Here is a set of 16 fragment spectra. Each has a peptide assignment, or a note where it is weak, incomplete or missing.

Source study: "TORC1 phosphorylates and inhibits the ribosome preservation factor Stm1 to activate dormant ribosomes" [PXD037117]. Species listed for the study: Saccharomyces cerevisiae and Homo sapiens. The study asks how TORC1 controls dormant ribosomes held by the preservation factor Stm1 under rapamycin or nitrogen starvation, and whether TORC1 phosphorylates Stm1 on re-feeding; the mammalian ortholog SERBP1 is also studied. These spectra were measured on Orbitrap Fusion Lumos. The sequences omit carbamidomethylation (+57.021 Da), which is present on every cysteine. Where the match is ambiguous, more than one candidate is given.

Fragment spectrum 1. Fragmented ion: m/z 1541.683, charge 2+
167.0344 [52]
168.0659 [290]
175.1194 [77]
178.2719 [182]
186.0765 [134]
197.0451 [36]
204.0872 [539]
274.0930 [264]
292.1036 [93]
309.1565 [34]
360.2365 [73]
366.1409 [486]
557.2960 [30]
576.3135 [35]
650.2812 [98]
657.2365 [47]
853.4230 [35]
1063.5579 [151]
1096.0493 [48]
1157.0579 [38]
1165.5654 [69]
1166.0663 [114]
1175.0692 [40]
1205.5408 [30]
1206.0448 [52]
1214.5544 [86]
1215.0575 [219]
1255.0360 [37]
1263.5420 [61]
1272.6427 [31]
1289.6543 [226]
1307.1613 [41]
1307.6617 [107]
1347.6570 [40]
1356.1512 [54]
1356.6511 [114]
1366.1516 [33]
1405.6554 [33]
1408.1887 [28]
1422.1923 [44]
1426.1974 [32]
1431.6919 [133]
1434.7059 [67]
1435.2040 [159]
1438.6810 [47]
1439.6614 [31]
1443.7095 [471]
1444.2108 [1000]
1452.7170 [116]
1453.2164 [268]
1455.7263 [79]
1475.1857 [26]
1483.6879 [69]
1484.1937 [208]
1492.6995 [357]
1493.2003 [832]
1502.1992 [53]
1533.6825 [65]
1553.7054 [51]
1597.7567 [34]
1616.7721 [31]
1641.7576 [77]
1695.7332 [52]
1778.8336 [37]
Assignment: no reliable match

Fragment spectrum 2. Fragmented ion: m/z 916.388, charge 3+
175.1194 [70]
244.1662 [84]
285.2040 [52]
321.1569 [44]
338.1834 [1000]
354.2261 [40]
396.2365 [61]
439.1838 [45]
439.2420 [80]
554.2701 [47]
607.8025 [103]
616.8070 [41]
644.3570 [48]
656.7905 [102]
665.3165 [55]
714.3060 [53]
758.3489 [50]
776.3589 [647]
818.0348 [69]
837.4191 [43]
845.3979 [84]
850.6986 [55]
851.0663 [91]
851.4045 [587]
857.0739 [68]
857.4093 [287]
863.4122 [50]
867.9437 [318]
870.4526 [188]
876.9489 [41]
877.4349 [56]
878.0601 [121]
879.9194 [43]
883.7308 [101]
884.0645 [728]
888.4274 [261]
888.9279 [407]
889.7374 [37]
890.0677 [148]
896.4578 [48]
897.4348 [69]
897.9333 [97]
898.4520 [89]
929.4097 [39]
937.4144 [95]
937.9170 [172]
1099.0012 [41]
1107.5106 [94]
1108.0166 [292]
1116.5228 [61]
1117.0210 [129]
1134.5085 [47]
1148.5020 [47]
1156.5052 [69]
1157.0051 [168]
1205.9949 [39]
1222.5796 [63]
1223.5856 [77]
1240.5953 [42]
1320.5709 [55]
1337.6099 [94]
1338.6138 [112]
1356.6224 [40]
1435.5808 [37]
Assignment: KRS[Phospho]VQEGENPDDGVRGS[Phospho]PPEDYR, 0.99
Mods: phosphorylation on S3 and phosphorylation on S17; Residues the ladder does not order: K1-R2, S3-D11, G13-S17, P18-D21
Peaks accounted for:
175.1194	y1 +R
338.1834	y2 +Y
776.3589	y6
656.7905	y11^2
714.3060	y12^2 +D
285.2040	b2 +KR
1320.5709	b11
1435.5808	b12 +D
321.1569	y2-17
758.3489	y6-18
607.8025	y11-98^2
665.3165	y12-98^2
354.2261	b3-98
896.4578	b8-98
1222.5796	b11-98
1337.6099	b12-98
937.4144	b17-98^2
1099.0012	b20-98^2
883.7308	prec-98^3
439.1838	internal-PPED
937.9170	b17-98^2+i
1223.5856	b11-98+i
1338.6138	b12-98+i

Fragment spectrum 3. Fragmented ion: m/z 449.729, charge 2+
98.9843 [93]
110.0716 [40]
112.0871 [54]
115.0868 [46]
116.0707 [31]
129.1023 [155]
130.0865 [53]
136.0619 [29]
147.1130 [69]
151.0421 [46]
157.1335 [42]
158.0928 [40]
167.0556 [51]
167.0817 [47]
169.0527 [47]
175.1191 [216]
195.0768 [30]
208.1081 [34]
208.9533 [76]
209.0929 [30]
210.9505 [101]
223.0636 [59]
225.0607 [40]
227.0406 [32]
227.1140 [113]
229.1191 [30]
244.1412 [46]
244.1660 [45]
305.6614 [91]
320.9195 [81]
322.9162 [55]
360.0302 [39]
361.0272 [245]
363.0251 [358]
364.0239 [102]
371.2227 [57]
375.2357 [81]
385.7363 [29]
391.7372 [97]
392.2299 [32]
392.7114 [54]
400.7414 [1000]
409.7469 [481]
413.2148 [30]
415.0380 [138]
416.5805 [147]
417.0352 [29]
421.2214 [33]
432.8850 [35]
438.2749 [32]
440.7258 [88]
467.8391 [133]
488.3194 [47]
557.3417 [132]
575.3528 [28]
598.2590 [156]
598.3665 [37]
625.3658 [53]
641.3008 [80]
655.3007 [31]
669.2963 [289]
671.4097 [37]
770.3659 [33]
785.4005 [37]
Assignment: no reliable match

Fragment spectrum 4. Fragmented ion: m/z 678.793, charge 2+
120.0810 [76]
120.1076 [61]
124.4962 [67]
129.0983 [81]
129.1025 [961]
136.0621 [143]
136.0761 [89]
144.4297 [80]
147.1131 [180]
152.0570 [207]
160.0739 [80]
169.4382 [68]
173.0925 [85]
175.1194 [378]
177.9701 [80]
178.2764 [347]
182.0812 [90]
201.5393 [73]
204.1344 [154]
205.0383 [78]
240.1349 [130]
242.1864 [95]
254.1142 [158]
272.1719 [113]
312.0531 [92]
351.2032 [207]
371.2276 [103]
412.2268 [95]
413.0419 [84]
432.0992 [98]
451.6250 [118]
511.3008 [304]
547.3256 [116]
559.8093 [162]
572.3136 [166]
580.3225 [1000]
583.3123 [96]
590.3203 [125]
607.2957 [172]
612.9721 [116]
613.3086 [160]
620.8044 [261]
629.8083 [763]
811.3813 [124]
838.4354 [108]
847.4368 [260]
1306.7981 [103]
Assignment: unknown

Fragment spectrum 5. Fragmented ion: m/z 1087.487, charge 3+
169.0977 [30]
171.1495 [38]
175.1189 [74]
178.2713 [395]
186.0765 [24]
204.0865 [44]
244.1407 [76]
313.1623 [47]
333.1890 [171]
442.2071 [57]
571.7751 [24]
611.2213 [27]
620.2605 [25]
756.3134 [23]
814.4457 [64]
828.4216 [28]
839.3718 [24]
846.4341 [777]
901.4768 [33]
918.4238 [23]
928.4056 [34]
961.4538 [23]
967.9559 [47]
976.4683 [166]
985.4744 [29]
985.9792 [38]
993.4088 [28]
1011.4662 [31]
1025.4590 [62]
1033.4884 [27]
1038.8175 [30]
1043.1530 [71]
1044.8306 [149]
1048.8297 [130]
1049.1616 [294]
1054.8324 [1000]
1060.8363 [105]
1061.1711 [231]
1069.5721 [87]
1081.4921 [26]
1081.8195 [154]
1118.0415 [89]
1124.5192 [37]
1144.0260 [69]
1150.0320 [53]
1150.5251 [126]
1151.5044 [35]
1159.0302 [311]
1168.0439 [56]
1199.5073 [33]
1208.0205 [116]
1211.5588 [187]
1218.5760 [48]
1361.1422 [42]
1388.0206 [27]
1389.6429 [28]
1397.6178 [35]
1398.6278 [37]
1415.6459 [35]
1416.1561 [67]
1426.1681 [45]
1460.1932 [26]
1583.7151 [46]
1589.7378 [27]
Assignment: RSS[Phospho]EASQAEGRPQNVSVADSYDPISTDASR, 0.75; RS[Phospho]SEASQAEGRPQNVSVADSYDPISTDASR, 0.25
Peaks accounted for under the best match:
175.1189	y1 +R
333.1890	y3 +AS
846.4341	y8
961.4538	y9 +D
1124.5192	y10 +Y
1211.5588	y11 +S
1397.6178	y13 +AD
1583.7151	y15 +SV
1011.4662	y19^2
1118.0415	y21^2 +GR
1361.1422	y26^2
244.1407	b2 +RS
611.2213	b5 +S[Phospho]EA
620.2605	b11^2
839.3718	b15^2
967.9559	b18^2 +SVA
1025.4590	b19^2 +D
1208.0205	b22^2 +SYD
828.4216	y8-18
1460.1932	y28-98^2
313.1623	b3-98
442.2071	b4-98
928.4056	b9-98
976.4683	b19-98^2
1159.0302	b22-98^2
1199.5073	b22-17^2
1398.6278	b26-17^2
1415.6459	b27-98^2
1054.8324	prec-98^3
1081.4921	prec-18^3
1081.8195	prec-17^3
1416.1561	b27-98^2+i

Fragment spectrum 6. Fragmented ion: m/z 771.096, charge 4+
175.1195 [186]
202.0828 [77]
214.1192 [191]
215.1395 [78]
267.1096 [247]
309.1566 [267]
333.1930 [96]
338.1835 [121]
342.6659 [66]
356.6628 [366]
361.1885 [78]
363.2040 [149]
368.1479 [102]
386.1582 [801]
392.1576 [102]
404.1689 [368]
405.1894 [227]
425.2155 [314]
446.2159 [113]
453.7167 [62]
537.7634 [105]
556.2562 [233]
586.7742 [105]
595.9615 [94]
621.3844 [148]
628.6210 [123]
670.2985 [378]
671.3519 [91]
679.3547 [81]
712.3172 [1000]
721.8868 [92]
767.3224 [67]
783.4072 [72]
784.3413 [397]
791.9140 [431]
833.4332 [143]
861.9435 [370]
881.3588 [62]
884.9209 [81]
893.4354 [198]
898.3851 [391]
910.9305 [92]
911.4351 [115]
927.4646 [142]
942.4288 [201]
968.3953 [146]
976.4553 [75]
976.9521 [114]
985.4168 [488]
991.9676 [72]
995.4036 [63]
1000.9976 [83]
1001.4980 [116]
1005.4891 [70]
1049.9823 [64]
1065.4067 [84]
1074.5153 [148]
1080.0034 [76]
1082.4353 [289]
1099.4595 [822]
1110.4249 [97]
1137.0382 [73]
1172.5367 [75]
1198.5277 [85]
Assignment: HEHPPNPPVS[Phospho]PGKTVNDVNSNNNMSYR, 0.95
Mods: phosphorylation on S10; Residues the ladder does not order: H1-E2, P4-N6, S10-N16
Peaks accounted for:
175.1195	y1 +R
338.1835	y2 +Y
425.2155	y3 +S
556.2562	y4 +M
670.2985	y5 +N
784.3413	y6 +N
898.3851	y7 +N
985.4168	y8 +S
1099.4595	y9 +N
1198.5277	y10 +V
267.1096	b2 +HE
404.1689	b3 +H
712.3172	b6 +PPN
356.6628	b6^2
405.1894	b7^2 +P
453.7167	b8^2 +P
1005.4891	b9 +V
884.9209	b16^2
942.4288	b17^2 +D
628.6210	b17^3
991.9676	b18^2 +V
767.3224	y6-17
881.3588	y7-17
968.3953	y8-17
1082.4353	y9-17
386.1582	b3-18
1074.5153	b10-98
537.7634	b10-98^2
202.0828	internal-NS
214.1192	internal-VN
309.1566	internal-PPN
446.2159	internal-HPPN

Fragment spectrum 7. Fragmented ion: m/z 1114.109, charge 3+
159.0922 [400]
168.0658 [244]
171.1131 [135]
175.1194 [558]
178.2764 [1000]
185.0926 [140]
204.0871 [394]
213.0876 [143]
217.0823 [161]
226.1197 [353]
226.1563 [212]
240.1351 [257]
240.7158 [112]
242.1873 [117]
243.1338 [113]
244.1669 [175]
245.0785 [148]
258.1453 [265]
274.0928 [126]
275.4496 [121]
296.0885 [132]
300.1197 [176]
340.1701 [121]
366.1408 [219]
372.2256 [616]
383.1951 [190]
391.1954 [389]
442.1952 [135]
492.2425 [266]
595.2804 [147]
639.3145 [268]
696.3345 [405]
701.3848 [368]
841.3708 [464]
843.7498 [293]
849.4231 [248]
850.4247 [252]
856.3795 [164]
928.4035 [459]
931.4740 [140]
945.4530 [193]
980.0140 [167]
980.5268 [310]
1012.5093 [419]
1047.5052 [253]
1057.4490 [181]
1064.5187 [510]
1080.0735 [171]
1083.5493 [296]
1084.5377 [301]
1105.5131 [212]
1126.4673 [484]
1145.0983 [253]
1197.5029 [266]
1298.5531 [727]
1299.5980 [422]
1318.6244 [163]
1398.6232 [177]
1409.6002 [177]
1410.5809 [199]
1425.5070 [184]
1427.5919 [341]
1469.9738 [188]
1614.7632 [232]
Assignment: SPDLSNQNSDQANEEWETAS[Phospho]ESSDFTSER, 0.98
Mods: phosphorylation on S20; Residues the ladder does not order: S1-P2, L4-N8, S9-S20, S23-D24, S27-E28
Peaks accounted for:
175.1194	y1 +R
391.1954	y3 +SE
492.2425	y4 +T
639.3145	y5 +F
841.3708	y7 +SD
928.4035	y8 +S
1057.4490	y9 +E
185.0926	b2 +SP
300.1197	b3 +D
856.3795	b8
1126.4673	y10-98
1197.5029	y11-98
1298.5531	y12-98
1427.5919	y13-98
159.0922	Imm-W

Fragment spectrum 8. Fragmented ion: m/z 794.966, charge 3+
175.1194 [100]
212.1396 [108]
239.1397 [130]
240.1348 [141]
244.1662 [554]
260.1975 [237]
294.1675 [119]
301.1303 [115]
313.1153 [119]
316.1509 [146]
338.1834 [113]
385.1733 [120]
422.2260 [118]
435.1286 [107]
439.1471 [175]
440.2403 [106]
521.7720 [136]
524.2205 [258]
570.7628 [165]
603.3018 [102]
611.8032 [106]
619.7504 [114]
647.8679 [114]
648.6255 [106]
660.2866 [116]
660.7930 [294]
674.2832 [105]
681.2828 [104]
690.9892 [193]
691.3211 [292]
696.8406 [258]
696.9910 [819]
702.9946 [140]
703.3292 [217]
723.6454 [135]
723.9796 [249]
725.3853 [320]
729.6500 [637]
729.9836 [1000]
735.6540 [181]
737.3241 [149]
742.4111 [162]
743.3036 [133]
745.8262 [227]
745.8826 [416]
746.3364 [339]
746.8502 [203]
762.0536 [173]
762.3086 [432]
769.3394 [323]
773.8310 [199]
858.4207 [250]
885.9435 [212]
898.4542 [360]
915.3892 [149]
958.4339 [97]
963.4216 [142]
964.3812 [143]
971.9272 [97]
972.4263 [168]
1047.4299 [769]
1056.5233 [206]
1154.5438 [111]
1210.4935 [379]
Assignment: none found

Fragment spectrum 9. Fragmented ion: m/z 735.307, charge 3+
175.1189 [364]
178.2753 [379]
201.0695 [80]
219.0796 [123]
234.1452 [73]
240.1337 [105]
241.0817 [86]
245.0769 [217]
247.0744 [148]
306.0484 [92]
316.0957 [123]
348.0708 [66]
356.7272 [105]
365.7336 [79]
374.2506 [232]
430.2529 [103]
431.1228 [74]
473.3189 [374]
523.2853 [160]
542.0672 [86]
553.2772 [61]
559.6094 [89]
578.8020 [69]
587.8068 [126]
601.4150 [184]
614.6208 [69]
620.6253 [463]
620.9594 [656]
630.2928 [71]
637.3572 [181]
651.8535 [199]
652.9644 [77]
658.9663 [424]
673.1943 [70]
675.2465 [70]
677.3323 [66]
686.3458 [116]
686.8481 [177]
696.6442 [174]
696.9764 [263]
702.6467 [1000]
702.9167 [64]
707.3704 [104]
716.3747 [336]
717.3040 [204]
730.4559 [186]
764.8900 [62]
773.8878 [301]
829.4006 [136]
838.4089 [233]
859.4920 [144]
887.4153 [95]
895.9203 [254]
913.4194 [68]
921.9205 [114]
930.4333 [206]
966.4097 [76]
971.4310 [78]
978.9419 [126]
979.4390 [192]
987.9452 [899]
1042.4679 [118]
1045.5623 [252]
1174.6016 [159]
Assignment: MDS[Phospho]DEDEKEGEEEKVAKR, 0.99
Mods: phosphorylation on S3; Residues the ladder does not order: M1-D2, G10-E11, A16-K17
Peaks accounted for:
175.1189	y1 +R
374.2506	y3 +AK
473.3189	y4 +V
601.4150	y5 +K
730.4559	y6 +E
365.7336	y6^2
859.4920	y7 +E
430.2529	y7^2
1045.5623	y9 +GE
523.2853	y9^2
1174.6016	y10 +E
587.8068	y10^2
651.8535	y11^2 +K
716.3747	y12^2 +E
773.8878	y13^2 +D
838.4089	y14^2 +E
895.9203	y15^2 +D
247.0744	b2 +MD
356.7272	y6-18^2
578.8020	y10-18^2
707.3704	y12-18^2
764.8900	y13-18^2
829.4006	y14-18^2
887.4153	y15-17^2
930.4333	y16-98^2
987.9452	y17-98^2
316.0957	b3-98
431.1228	b4-98
966.4097	b17-98^2
219.0796	a2
702.6467	prec-98^3
245.0769	internal-DE

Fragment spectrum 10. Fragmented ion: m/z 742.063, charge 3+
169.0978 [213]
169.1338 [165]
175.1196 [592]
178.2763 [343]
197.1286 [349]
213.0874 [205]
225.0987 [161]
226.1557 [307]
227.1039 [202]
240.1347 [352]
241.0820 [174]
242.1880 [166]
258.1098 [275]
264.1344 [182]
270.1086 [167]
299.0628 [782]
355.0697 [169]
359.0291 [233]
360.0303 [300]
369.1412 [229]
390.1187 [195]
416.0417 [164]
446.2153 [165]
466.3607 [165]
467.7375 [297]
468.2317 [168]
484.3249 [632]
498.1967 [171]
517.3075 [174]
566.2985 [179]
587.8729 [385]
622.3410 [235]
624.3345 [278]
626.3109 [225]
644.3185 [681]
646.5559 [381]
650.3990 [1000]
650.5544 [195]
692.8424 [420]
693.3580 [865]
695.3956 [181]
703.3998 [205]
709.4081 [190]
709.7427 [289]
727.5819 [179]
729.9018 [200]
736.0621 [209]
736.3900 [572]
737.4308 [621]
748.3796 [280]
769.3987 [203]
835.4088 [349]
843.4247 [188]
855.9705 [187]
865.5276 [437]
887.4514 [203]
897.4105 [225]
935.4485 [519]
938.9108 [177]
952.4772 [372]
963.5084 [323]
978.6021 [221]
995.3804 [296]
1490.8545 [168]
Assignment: not identified

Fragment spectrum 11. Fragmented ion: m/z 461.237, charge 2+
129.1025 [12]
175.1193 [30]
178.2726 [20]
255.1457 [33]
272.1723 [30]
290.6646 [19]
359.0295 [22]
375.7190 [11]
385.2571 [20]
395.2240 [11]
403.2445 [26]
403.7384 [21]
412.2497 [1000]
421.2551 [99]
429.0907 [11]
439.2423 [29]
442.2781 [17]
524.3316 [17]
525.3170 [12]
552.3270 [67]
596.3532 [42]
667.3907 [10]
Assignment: unknown

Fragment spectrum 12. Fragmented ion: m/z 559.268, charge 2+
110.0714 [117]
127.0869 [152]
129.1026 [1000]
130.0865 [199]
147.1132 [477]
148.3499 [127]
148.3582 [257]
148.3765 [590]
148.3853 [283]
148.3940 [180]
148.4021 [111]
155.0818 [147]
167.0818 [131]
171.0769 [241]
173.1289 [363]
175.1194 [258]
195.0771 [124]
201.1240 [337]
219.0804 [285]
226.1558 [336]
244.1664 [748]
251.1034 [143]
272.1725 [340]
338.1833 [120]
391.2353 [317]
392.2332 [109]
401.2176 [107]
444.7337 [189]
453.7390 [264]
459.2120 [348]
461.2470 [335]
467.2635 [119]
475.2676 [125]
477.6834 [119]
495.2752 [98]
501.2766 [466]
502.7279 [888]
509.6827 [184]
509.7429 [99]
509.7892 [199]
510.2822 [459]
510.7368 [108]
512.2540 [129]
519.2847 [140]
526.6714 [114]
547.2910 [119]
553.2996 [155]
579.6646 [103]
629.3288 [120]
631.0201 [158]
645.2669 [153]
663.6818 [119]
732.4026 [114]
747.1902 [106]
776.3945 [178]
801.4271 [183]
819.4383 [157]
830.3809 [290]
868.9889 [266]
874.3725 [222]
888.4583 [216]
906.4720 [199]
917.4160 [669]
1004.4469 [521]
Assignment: ISSGKSS[Phospho]PFK, 0.45; ISSGKS[Phospho]SPFK, 0.35; ISSGKS[Phospho]SFPK, 0.15
Peaks accounted for under the best match:
147.1132	y1 +K
391.2353	y3 +PF
645.2669	y5 +SS[Phospho]
830.3809	y7 +GK
917.4160	y8 +S
459.2120	y8^2
1004.4469	y9 +S
502.7279	y9^2
201.1240	b2 +IS
129.1026	y1-18
130.0865	y1-17
547.2910	y5-98
732.4026	y7-98
819.4383	y8-98
906.4720	y9-98
453.7390	y9-98^2
629.3288	b7-98
173.1289	a2
510.2822	prec-98^2
392.2332	y3+i

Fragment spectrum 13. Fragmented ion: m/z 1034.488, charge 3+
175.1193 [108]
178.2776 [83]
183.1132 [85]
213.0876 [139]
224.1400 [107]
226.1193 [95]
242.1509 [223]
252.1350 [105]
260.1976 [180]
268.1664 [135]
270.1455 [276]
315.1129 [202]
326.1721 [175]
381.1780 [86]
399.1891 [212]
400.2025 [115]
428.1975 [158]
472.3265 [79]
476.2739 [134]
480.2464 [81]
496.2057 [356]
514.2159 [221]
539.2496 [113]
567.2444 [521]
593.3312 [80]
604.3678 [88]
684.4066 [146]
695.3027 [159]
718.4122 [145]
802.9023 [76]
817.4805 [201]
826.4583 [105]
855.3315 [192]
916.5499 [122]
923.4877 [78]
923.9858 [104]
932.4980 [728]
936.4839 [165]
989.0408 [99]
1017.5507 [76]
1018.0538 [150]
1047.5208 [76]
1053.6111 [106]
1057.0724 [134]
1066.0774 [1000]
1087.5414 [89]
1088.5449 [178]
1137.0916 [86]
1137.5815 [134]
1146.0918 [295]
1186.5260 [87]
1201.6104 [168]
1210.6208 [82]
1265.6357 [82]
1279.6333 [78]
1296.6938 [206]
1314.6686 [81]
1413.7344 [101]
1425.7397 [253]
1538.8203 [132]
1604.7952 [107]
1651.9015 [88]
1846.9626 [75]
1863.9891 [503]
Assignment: SS[Phospho]IEDAQCPGLPDLIEENHVVNKTDLK, 0.55; S[Phospho]SIEDAQCPGLPDLIEENHVVNKTDLK, 0.40
Peaks accounted for under the best match:
260.1976	y2 +LK
476.2739	y4 +TD
604.3678	y5 +K
718.4122	y6 +N
817.4805	y7 +V
916.5499	y8 +V
1053.6111	y9 +H
1296.6938	y11 +EN
1425.7397	y12 +E
1538.8203	y13 +I
1651.9015	y14 +L
826.4583	y14^2
1863.9891	y16 +PD
932.4980	y16^2
989.0408	y17^2 +L
1017.5507	y18^2 +G
1066.0774	y19^2 +P
1146.0918	y20^2 +C
1846.9626	y16-17
923.4877	y16-18^2
923.9858	y16-17^2
1057.0724	y19-18^2
1137.0916	y20-18^2
1137.5815	y20-17^2
1201.6104	y21-17^2
270.1455	b3-98
399.1891	b4-98
514.2159	b5-98
213.0876	internal-PD
268.1664	internal-PGL
315.1129	internal-CPG
326.1721	internal-LPD
428.1975	internal-CPGL
480.2464	internal-PGLPD
593.3312	internal-PGLPDL
1018.0538	y18^2+i

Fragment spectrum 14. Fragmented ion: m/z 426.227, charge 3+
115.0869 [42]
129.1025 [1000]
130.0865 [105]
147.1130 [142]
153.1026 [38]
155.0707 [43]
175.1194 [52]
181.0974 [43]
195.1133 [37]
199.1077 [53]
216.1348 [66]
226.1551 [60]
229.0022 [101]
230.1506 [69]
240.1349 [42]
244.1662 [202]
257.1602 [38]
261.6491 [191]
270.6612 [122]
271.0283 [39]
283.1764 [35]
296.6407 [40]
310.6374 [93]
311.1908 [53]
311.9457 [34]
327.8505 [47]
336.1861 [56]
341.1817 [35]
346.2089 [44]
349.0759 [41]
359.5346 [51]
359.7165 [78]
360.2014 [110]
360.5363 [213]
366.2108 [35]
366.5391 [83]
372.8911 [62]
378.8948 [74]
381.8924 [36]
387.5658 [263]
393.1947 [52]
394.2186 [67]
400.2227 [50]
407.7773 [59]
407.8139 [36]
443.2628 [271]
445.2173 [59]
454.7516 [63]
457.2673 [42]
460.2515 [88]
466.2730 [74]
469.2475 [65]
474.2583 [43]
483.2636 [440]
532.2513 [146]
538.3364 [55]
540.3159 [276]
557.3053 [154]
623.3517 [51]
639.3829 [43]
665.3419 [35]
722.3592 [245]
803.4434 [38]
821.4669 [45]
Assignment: TKKPTT[Phospho]PPAQK, 0.80; TKKPT[Phospho]TPPAQK, 0.20
Peaks accounted for under the best match:
147.1130	y1 +K
346.2089	y3 +AQ
443.2628	y4 +P
540.3159	y5 +P
270.6612	y5^2
230.1506	b2 +TK
129.1025	y1-18
130.0865	y1-17
257.1602	y2-18
623.3517	y6-98
538.3364	b5-18
639.3829	b6-98

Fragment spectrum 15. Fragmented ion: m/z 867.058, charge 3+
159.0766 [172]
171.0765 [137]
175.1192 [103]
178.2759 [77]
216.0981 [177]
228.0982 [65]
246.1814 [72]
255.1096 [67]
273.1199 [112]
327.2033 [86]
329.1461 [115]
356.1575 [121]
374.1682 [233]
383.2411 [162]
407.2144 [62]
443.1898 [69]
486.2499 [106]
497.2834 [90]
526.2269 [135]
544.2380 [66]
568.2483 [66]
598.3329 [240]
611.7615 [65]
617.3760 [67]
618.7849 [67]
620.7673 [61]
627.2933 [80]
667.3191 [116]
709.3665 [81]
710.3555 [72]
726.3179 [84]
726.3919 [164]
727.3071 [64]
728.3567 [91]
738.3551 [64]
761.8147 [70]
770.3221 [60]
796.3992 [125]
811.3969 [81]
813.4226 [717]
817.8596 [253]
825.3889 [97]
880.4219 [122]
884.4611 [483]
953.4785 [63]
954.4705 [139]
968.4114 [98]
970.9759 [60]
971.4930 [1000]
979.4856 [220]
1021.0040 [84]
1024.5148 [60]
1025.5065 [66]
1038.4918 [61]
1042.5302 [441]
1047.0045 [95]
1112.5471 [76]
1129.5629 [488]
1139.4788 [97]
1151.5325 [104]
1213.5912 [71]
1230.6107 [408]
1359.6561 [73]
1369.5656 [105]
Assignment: ASNTST[Phospho]PTKGNTETSASASQTNHVK, 0.90; ASNTS[Phospho]TPTKGNTETSASASQTNHVK, 0.10
Mods: phosphorylation on T6; Residues the ladder does not order: A1-S2, S5-T6, P7-K9, G10-N11, V24-K25
Peaks accounted for under the best match:
246.1814	y2 +VK
383.2411	y3 +H
497.2834	y4 +N
598.3329	y5 +T
726.3919	y6 +Q
813.4226	y7 +S
407.2144	y7^2
884.4611	y8 +A
971.4930	y9 +S
486.2499	y9^2
1042.5302	y10 +A
1129.5629	y11 +S
1230.6107	y12 +T
1359.6561	y13 +E
979.4856	y19^2
159.0766	b2 +AS
273.1199	b3 +N
374.1682	b4 +T
968.4114	b9
1139.4788	b11 +GN
620.7673	b12^2 +T
1369.5656	b13 +E
709.3665	y6-17
796.3992	y7-17
953.4785	y9-18
954.4705	y9-17
1024.5148	y10-18
1025.5065	y10-17
1213.5912	y12-17
970.9759	y19-17^2
1021.0040	y20-98^2
255.1096	b3-18
356.1575	b4-18
443.1898	b5-18
544.2380	b6-98
611.7615	b12-18^2
770.3221	b15-18^2
216.0981	internal-NT
327.2033	internal-PTK

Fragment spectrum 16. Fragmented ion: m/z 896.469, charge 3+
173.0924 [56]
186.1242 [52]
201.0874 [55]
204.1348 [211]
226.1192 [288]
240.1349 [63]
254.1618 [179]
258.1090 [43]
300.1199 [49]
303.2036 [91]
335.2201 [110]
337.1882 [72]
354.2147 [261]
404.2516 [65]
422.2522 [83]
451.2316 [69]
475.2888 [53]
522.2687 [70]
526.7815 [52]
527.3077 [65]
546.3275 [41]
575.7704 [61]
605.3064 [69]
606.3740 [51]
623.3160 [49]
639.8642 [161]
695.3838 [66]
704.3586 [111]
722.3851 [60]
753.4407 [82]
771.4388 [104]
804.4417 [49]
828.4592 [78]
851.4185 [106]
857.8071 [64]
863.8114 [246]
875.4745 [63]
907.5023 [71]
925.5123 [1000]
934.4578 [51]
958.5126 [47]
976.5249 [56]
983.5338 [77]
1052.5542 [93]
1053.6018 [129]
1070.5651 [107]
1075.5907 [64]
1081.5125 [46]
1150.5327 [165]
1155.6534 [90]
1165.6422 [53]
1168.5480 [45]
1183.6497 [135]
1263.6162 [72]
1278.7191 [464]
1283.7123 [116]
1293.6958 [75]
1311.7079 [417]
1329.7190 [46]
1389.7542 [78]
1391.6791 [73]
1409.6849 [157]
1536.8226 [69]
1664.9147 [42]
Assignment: RPVS[Phospho]AIFTESIQPQKPGPGAAATVGK, 0.99
Mods: phosphorylation on S4; Residues the ladder does not order: R1-P2, V3-F7, T8-E9, I11-Q12, P13-Q14, P18-A20, G25-K26
Peaks accounted for:
204.1348	y2 +GK
303.2036	y3 +V
404.2516	y4 +T
475.2888	y5 +A
546.3275	y6 +A
771.4388	y9 +PGA
828.4592	y10 +G
925.5123	y11 +P
1053.6018	y12 +K
527.3077	y12^2
1278.7191	y14 +PQ
639.8642	y14^2
254.1618	b2 +RP
851.4185	b7
1081.5125	b9 +TE
1168.5480	b10 +S
1409.6849	b12 +IQ
186.1242	y2-18
907.5023	y11-18
1389.7542	y15-17
695.3838	y15-17^2
1075.5907	y22-18^2
335.2201	b3-18
422.2522	b4-98
606.3740	b6-98
753.4407	b7-98
934.4578	b8-18
983.5338	b9-98
1070.5651	b10-98
1150.5327	b10-18
575.7704	b10-18^2
1183.6497	b11-98
1263.6162	b11-18
1311.7079	b12-98
1391.6791	b12-18
1536.8226	b14-98
1664.9147	b15-98
863.8114	prec-98^3
173.0924	internal-AT
226.1192	internal-QP
354.2147	internal-PQK
451.2316	internal-PGPGAA